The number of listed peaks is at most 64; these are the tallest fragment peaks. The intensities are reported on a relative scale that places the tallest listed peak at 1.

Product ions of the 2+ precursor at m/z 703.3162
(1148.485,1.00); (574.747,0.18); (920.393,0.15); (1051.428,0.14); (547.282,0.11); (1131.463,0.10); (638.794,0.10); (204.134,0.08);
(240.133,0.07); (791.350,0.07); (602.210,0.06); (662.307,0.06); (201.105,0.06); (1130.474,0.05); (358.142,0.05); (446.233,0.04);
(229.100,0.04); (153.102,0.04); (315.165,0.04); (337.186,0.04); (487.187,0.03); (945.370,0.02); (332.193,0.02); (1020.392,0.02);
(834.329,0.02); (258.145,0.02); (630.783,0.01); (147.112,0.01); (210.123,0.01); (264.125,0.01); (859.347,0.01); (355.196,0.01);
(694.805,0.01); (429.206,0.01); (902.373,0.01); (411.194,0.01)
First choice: [+42.0106]-SKPMEEDTNQGK (prob. 0.99)
Chemical formula: C56H92N16O24S
Error: -0.9 ppm
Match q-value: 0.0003
Precursor neutral mass: 1404.618 Da
Peak assignments: {"y1": 147.112, "PM-CO internal": 201.105, "y2": 204.134, "PM internal": 229.100, "b2-H2O": 240.133, "b2": 258.145, "y3-NH3": 315.165, "y3": 332.193, "b3-H2O": 337.186, "b3": 355.196, "PME internal": 358.142, "y4-NH3": 429.206, "y4": 446.233, "PMEE internal": 487.187, "y5": 547.282, "y10++": 574.747, "PMEED internal": 602.210, "y11++": 638.794, "y6": 662.307, "parent-NH3++": 694.805, "y7": 791.350, "b7": 859.347, "y8": 920.393, "y9": 1051.428, "y10-H2O": 1130.474, "y10-NH3": 1131.463, "y10": 1148.485}

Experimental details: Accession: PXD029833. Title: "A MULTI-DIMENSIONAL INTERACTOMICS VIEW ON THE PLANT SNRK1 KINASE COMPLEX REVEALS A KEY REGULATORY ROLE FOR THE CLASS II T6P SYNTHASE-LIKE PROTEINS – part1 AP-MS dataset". Species of origin: Arabidopsis thaliana. Protease used: trypsin.